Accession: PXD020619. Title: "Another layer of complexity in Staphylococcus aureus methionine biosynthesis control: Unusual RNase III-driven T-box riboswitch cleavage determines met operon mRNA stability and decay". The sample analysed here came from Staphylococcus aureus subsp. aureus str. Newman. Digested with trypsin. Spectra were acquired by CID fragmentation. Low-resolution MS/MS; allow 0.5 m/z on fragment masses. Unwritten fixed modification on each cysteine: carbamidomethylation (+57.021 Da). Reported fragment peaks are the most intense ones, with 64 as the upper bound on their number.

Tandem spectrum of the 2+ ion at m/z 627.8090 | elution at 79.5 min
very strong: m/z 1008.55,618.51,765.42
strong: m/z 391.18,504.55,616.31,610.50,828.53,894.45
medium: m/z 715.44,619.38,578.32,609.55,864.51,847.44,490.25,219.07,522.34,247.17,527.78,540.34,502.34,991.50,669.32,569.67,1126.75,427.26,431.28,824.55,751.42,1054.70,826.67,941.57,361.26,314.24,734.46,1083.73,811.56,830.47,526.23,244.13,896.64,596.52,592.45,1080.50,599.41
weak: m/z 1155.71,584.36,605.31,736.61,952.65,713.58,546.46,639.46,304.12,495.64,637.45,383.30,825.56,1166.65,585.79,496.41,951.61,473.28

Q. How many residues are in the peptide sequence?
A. Number of residues: 10.

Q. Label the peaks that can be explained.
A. 304.12 y2, 391.18 y3, 765.42 y6, 383.30 y6²⁺, 894.45 y7, 1008.55 y8, 1155.71 y9, 578.32 y9²⁺, 247.17 b2, 361.26 b3, 490.25 b4, 637.45 b5, 751.42 b6, 864.51 b7, 951.61 b8, 1080.50 b9, 991.50 y8-NH3, 473.28 b4-NH3, 734.46 b6-NH3, 847.44 b7-NH3, 219.07 a2, 504.55 y8²⁺ or y4

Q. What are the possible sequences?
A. VFNEFNISER
Probability correct: 0.99
Next best: -

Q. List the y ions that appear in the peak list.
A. y2, y3, y6, y7, y8 and y9.

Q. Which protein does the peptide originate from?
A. HTH-type transcriptional regulator SarZ (sarZ, Q99RP3), residues 116 to 125.